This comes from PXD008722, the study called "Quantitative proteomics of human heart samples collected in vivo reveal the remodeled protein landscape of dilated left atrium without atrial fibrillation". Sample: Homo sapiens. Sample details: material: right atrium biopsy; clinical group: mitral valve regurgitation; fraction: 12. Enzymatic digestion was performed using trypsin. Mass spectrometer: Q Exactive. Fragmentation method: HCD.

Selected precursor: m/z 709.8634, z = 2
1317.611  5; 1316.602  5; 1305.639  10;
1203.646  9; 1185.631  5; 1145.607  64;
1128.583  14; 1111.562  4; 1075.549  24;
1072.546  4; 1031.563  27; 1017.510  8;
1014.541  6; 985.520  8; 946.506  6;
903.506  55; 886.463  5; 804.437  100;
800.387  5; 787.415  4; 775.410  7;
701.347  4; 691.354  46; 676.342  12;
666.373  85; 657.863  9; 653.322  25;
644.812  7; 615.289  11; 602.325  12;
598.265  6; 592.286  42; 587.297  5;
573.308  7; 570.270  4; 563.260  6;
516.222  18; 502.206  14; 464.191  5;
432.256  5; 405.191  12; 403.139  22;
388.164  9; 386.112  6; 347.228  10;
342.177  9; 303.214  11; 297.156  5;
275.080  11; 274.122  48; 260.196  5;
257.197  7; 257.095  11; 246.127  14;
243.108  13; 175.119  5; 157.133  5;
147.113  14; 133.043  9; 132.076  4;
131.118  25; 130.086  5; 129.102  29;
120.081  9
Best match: IC[Carbamidomethyl]NQVLVC[Carbamidomethyl]ERK (0.99)
Calculated monoisotopic mass: 1417.7170 Da
Precursor error: -3.3 ppm
Explained intensity: 67%
Backbone bonds with an ion: 10 of 10
Precursor neutral mass: 1417.712 Da
Peak annotations: 129.102 y1-18 | 130.086 y1-17 | 133.043 immonium C(cam) | 147.113 y1 | 243.108 int NQ | 246.127 a2 | 274.122 b2 | 275.080 int C[Carbamidomethyl]N | 303.214 y2 | 342.177 int NQV | 388.164 b3 | 403.139 int C[Carbamidomethyl]NQ | 432.256 y3 | 502.206 int C[Carbamidomethyl]NQV | 516.222 b4 | 573.308 y9^2+ | 587.297 a5 | 592.286 y4 | 598.265 b5-17 | 615.289 b5 | 644.812 y10-17^2+ | 653.322 y10^2+ | 691.354 y5 | 701.347 p-17^2+ | 787.415 y6-17 | 804.437 y6 | 903.506 y7 | 1014.541 y8-17 | 1031.563 y8 | 1128.583 y9-17 | 1145.607 y9 | 1305.639 y10